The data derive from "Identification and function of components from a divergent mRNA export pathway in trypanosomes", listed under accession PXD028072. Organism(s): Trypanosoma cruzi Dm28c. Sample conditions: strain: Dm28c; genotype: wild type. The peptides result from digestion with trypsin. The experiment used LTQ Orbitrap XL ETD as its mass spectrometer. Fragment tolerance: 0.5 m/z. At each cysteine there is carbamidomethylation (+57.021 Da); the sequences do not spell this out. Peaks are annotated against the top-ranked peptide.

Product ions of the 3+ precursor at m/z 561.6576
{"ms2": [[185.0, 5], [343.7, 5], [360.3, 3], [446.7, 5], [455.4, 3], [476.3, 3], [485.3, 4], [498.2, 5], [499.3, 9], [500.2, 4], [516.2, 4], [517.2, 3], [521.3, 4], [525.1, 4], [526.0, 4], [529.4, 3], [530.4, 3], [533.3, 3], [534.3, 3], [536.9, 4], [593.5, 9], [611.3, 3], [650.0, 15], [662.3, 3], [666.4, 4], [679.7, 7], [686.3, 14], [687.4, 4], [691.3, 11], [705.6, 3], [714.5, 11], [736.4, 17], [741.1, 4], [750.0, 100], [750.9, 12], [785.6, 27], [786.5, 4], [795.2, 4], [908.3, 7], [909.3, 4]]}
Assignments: 185.0 is b(2), 343.7 is y(6)²⁺, 476.3 is y(4), 498.2 is b(5), 499.3 is b(9)²⁺, 536.9 is y(9)²⁺, 593.5 is y(10)²⁺, 611.3 is b(6), 650.0 is y(11)²⁺, 686.3 is y(6), 687.4 is y(6) M+1, 714.5 is y(12)²⁺, 750.0 is y(13)²⁺, 785.6 is y(14)²⁺
Best match: LAAEIIKEEPLLSEK
How sure: almost certain
PTMs: none
Species: Trypanosoma cruzi
Order not shown by the fragments: K7-E9, P10-L11, L12-K15